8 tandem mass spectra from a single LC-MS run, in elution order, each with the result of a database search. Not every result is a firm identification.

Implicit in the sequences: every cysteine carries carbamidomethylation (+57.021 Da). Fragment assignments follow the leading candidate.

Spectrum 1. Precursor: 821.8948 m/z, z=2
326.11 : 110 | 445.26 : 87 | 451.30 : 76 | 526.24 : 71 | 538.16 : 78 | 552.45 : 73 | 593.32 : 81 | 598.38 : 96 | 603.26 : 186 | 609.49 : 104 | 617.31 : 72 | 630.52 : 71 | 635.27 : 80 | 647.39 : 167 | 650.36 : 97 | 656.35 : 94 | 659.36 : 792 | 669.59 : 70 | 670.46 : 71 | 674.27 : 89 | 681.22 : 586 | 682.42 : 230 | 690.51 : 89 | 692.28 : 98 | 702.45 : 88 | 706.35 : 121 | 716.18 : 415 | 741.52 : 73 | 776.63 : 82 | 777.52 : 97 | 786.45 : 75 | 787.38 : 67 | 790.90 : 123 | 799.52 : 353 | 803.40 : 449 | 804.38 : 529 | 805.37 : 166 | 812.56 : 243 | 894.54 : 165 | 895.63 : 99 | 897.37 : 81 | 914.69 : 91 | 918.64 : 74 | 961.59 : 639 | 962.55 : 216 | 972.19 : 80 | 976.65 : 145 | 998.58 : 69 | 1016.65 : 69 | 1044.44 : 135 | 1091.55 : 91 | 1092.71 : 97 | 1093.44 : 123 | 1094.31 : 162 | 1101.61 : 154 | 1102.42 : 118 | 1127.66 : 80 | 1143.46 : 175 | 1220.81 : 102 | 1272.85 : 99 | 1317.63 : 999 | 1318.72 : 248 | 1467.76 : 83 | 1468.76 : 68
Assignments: 647.39 = y(5), 976.65 = y(8), 1091.55 = y(9), 1220.81 = y(10), 1317.63 = y(11), 659.36 = y(11)(2+), 716.18 = y(12)(2+), 326.11 = b(3), 552.45 = b(5), 630.52 = y(5)-NH3, 650.36 = y(11)-H2O(2+) or b(6)-NH3, 1318.72 = y(11) iso1
Match: DPLPEDTDIETELR - secure, 99%
Precursor error: +1.0 ppm; From protein: Lipoprotein (MXAN_6367, Q1CYN2); Location: 66-79

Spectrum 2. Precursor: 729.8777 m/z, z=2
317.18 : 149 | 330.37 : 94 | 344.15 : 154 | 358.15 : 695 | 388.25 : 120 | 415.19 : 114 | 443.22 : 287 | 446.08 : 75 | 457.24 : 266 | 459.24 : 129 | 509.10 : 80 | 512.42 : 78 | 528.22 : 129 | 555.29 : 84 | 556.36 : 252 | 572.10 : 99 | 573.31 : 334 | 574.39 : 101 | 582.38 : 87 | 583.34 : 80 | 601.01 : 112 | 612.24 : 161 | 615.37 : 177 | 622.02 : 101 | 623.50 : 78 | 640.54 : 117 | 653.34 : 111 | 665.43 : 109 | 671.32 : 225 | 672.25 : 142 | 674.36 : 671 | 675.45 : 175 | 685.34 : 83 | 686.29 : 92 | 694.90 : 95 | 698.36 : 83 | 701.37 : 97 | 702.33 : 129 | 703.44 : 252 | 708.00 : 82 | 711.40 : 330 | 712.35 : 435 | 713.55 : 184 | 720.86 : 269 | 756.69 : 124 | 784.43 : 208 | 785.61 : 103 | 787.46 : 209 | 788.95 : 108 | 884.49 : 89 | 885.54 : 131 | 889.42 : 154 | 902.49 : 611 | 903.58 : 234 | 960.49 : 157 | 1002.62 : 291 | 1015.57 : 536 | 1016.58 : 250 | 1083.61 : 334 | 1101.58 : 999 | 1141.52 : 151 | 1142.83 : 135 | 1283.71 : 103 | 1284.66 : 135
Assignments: 317.18 = y(3), 388.25 = y(4), 459.24 = y(5), 573.31 = y(6), 674.36 = y(7), 787.46 = y(8), 902.49 = y(9), 1015.57 = y(10), 615.37 = y(12)(2+), 344.15 = b(3), 443.22 = b(4), 556.36 = b(5), 671.32 = b(6), 784.43 = b(7), 885.54 = b(8), 1141.52 = b(11), 1283.71 = b(13), 555.29 = y(6)-H2O, 884.49 = y(9)-H2O, 653.34 = b(6)-H2O, 415.19 = a(4), 528.22 = a(5), 574.39 = y(6) iso1, 675.45 = y(7) iso1, 785.61 = b(7) iso1, 903.58 = y(9) iso1, 1016.58 = y(10) iso1
Match: IDDVLDLTNAAAAR as its M+1 isotope - probable, 90%
From protein: Phosphate transport regulator (MXAN_2281, Q1DA21); Location: 85-98

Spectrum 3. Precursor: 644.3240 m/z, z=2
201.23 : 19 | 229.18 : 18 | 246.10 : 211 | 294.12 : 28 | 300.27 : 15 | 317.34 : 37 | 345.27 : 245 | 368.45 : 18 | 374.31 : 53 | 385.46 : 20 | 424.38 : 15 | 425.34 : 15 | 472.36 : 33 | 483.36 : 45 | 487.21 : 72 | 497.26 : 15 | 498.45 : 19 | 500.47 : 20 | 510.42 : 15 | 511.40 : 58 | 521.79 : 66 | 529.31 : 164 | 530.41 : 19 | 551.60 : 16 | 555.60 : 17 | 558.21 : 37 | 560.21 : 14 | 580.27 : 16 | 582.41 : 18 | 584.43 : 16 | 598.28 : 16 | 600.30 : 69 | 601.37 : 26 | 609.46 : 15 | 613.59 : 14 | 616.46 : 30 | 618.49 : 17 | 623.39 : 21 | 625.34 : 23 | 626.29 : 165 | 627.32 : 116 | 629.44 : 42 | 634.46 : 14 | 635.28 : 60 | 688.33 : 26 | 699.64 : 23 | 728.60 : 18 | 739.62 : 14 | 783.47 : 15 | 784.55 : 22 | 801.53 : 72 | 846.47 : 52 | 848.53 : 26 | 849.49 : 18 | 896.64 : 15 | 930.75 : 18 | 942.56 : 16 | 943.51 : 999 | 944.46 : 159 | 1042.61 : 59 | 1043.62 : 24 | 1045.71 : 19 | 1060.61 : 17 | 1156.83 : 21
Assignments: 487.21 = y(4), 600.30 = y(5), 846.47 = y(7), 943.51 = y(8), 472.36 = y(8)(2+), 1042.61 = y(9), 521.79 = y(9)(2+), 246.10 = b(2), 345.27 = b(3), 688.33 = b(6), 801.53 = b(7), 784.55 = b(7)-NH3, 635.28 = prec-H2O(2+), 601.37 = y(5) iso1, 944.46 = y(8) iso1, 1043.62 = y(9) iso1
Match: MNVPFVIETTH - secure, 99%
Precursor error: +0.4 ppm; From protein: ATP-dependent Clp protease proteolytic subunit 2 (clpP2, O30612); Location: 1-11

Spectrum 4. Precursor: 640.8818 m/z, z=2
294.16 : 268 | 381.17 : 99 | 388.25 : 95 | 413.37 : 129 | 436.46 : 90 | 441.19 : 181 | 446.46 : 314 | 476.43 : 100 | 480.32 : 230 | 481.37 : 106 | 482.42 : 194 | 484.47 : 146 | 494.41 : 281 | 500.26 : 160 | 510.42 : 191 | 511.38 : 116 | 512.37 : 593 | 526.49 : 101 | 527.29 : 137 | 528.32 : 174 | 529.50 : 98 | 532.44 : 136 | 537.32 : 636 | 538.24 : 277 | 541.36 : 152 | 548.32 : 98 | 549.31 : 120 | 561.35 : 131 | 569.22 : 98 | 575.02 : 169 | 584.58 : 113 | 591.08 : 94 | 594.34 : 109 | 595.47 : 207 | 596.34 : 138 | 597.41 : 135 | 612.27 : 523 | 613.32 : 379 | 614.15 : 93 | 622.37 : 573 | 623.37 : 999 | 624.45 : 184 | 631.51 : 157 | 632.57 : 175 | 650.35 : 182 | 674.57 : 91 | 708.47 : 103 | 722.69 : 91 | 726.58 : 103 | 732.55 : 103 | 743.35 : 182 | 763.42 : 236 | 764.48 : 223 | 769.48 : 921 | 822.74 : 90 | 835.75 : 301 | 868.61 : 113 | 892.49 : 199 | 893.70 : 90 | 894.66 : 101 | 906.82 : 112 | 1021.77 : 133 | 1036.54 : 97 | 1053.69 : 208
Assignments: 446.46 = y(7), 769.48 = y(10), 868.61 = y(11), 413.37 = b(4), 512.37 = b(5), 722.69 = b(7), 835.75 = b(8), 906.82 = b(9), 494.41 = b(5)-H2O, 484.47 = a(5)
Match: ILSVVPLLAGAGGGG - uncertain, 60%

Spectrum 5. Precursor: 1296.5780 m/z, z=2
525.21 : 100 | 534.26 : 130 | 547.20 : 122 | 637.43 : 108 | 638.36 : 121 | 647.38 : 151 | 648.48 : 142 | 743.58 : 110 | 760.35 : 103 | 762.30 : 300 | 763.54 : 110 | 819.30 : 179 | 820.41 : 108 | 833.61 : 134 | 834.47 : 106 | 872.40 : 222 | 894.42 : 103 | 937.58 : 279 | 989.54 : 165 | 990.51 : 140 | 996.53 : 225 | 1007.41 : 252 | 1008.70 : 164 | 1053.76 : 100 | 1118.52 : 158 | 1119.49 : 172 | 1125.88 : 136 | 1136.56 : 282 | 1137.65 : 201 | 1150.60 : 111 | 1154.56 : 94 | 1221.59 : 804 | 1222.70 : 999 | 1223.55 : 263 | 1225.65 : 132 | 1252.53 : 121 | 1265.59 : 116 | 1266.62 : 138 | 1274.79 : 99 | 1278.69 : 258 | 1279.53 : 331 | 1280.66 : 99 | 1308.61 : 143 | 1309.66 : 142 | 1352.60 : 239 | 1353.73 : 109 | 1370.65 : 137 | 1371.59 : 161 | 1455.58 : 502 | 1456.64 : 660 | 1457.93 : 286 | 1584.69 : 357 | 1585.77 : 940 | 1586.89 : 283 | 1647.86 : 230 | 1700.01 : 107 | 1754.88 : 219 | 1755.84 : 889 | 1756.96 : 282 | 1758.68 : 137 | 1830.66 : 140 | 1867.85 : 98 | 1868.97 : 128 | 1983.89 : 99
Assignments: 534.26 = y(4), 647.38 = y(5), 762.30 = y(6), 996.53 = y(8), 1222.70 = y(10), 1309.66 = y(11), 1456.64 = y(12), 1585.77 = y(13), 1755.84 = y(15), 1868.97 = y(16), 1983.89 = y(17), 894.42 = b(8), 1007.41 = b(9), 1136.56 = b(10), 1370.65 = b(12), 819.30 = b(7)-H2O, 989.54 = b(9)-H2O, 1118.52 = b(10)-H2O, 1265.59 = b(11)-H2O, 1352.60 = b(12)-H2O, 820.41 = b(7)-H2O iso1, 1137.65 = b(10) iso1, 1223.55 = y(10) iso1, 1353.73 = b(12)-H2O iso1, 1586.89 = y(13) iso1, 1756.96 = y(15) iso1
Match: AETFCDLGLEFSPQ[Deamidated]YADLWSNK - probable, 90%
Precursor error: -4.3 ppm; From protein: Tetratricopeptide repeat protein (MXAN_2465, Q1D9I8); Location: 9-30

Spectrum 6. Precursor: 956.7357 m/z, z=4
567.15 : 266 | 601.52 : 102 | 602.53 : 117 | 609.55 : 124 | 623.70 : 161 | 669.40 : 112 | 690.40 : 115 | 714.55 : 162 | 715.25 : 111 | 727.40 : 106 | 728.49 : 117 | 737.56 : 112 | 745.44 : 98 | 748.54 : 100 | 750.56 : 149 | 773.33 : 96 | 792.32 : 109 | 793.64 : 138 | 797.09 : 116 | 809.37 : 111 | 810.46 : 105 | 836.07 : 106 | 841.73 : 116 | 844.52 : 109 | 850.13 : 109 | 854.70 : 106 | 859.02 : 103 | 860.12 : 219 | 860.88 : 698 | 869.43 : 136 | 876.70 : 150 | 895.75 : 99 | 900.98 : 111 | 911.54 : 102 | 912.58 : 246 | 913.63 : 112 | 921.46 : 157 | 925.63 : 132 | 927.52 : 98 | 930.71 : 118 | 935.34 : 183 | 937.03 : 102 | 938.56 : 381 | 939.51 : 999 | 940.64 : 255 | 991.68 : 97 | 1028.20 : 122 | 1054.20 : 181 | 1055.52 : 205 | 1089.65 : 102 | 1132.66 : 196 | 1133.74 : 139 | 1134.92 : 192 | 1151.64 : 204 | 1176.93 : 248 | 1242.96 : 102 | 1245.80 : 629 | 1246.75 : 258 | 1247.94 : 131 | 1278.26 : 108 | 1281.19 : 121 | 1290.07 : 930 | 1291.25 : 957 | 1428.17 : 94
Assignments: 601.52 = y(5), 714.55 = y(6), 1089.65 = y(9), 1054.20 = y(17)(2+), 1176.93 = y(20)(2+), 1290.07 = y(22)(2+), 748.54 = b(6), 876.70 = b(8), 1132.66 = b(11), 567.15 = b(11)(2+), 1245.80 = b(12), 623.70 = b(12)(2+), 859.02 = b(17)(2+), 1134.92 = b(21)(2+), 1133.74 = b(11) iso1, 1246.75 = b(12) iso1
Match: IKEVYDGAAGQLPEGSTYEQMKPQIVEFLTQQPK as its M+1 isotope - outside chance, 30%; else IKEVYDGAAGQLPEGSTYEQ[Deamidated]MKPQIVEFLTQQPK - outside chance, 15%; else IKEVYDGAAGQLPEGSTYEQMKPQIVEFLTQ[Deamidated]QPK - outside chance, 15%; else IKEVYDGAAGQLPEGSTYEQMKPQIVEFLTQQ[Deamidated]PK - outside chance, 15%

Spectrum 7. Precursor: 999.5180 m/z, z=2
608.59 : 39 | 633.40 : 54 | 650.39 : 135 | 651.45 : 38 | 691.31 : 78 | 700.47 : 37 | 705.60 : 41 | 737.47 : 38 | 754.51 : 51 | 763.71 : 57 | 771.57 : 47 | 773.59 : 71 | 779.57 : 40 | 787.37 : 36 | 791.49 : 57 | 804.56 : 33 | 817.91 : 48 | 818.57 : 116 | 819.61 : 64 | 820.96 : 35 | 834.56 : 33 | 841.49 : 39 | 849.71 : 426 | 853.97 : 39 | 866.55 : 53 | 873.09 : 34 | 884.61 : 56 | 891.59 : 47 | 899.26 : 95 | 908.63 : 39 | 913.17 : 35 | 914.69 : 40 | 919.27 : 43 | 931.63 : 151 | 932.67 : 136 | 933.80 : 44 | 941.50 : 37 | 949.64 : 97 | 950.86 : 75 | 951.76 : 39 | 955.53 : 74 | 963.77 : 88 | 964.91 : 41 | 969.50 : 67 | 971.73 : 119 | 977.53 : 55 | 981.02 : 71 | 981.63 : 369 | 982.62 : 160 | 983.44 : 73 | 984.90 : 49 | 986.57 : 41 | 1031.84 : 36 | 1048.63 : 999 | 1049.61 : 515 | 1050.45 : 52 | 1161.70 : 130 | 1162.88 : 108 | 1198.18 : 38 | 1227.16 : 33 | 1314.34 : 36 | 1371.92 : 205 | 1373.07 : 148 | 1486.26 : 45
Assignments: 691.31 = y(7), 804.56 = y(8), 1048.63 = y(10), 1161.70 = y(11), 1371.92 = y(13), 849.71 = y(16)(2+), 899.26 = y(17)(2+), 949.64 = b(9), 818.57 = b(8)-H2O, 931.63 = b(9)-H2O, 1049.61 = y(10) iso1, 1162.88 = y(11) iso1, 1373.07 = y(13) iso1
Match: LSVPDNPIIPFIEGDGTGR as its M+1 isotope - probable, 90%
From protein: Isocitrate dehydrogenase [NADP] (icd, Q1D6J3); Location: 17-35

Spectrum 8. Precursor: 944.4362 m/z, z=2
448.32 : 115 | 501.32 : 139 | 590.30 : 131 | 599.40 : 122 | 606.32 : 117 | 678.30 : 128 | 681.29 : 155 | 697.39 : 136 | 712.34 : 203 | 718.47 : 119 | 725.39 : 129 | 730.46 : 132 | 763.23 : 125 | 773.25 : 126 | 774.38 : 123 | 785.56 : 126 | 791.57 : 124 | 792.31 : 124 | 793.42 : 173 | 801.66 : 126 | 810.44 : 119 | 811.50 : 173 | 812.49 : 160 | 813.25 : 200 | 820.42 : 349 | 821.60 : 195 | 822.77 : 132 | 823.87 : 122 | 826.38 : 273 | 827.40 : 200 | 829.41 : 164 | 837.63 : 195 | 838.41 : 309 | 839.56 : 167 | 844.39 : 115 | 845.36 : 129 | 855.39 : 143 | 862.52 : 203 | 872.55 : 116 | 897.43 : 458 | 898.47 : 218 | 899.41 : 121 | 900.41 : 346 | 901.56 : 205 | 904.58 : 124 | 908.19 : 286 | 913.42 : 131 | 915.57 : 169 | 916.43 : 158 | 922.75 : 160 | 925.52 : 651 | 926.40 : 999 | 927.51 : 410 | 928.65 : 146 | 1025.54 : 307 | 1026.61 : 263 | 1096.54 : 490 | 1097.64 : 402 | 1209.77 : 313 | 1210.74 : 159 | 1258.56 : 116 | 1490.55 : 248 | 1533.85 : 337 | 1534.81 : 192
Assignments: 448.32 = y(3), 712.34 = y(5), 820.42 = y(14)(2+), 678.30 = b(6), 791.57 = b(7), 862.52 = b(8), 810.44 = y(6)-NH3, 844.39 = b(8)-H2O
Match: TFADGWLAQAN[Deamidated]YTWSR - uncertain, 55%; else TFADGWLAQ[Deamidated]ANYTWSR - uncertain, 40%

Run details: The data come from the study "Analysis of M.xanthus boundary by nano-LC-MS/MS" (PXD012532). Source species: Myxococcus xanthus DK 1622. Experimental condition: strain: DK1622; material: colony cells from interaction zone; medium: CTT agar (1.5%); pairing: wild type with wild type (non-boundary); genotype: wild type. Protein digestion was performed with trypsin. Instrument: LTQ Orbitrap Velos; fragmentation: CID. MS2 resolution: low (0.5 m/z tolerance).